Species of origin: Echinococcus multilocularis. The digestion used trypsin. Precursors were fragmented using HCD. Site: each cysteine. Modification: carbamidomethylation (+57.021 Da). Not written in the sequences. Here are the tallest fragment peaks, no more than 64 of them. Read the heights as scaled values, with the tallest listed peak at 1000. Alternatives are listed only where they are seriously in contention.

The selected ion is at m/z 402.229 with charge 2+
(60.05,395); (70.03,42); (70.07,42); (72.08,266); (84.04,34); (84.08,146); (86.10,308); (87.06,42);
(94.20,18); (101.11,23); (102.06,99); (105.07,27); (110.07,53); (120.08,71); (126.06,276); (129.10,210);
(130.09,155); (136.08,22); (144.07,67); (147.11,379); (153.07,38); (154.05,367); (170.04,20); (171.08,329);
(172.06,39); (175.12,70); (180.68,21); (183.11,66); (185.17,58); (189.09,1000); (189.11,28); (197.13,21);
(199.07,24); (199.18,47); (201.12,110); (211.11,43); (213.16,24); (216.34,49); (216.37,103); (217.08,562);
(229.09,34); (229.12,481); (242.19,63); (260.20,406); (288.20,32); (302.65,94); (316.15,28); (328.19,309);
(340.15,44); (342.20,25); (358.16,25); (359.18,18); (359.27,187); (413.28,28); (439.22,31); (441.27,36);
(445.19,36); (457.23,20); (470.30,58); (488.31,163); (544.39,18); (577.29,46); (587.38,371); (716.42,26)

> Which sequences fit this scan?
SEVEVLK
Reliability: 0.99

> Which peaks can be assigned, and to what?
147.11 -> y(1) +K; 260.20 -> y(2) +L; 359.27 -> y(3) +V; 488.31 -> y(4) +E; 587.38 -> y(5) +V; 716.42 -> y(6) +E; 217.08 -> b(2) +SE; 316.15 -> b(3) +V; 445.19 -> b(4) +E; 129.10 -> y(1)-H2O; 130.09 -> y(1)-NH3; 242.19 -> y(2)-H2O; 470.30 -> y(4)-H2O; 199.07 -> b(2)-H2O; 60.05 -> a(1); 189.09 -> a(2); 185.17 -> int VL-CO; 201.12 -> int EV-CO; 211.11 -> int EV-H2O; 213.16 -> int VL; 229.12 -> int EV; 328.19 -> int VEV; 340.15 -> int EVE-H2O; 342.20 -> int EVL; 358.16 -> int EVE; 441.27 -> int VEVL; 457.23 -> int EVEV; 72.08 -> immonium V; 84.04 -> immonium E-H2O; 84.08 -> immonium K-NH3; 86.10 -> immonium L/I; 101.11 -> immonium K; 102.06 -> immonium E

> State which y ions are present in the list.
y1, y2, y3, y4, y5 and y6.

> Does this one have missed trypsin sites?
No.

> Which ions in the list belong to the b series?
b2, b3 and b4.

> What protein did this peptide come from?
Liprin alpha 2 (EmuJ_000781400, A0A068YD33), residues 150 to 156 (other genes whose proteins hold it: 2).